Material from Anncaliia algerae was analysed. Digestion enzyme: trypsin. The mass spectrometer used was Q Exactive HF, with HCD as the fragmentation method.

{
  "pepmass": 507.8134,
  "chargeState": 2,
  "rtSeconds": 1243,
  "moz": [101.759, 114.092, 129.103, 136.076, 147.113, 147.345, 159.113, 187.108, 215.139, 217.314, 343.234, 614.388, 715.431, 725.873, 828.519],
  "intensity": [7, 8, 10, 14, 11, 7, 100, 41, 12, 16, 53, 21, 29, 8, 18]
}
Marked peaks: 147.113 y1+, 343.234 y3+, 614.388 y6+, 715.431 y7+, 828.519 y8+, 187.108 b2+, 129.103 y1-H2O+, 159.113 a2+, 215.139 internal IT
Top candidate: SVITGTLPVK
Reliability: 0.99
Modified residues: none
Theoretical neutral mass: 1013.6121 Da
Backbone bonds with an ion: 5 of 9
Precursor neutral mass: 1013.612 Da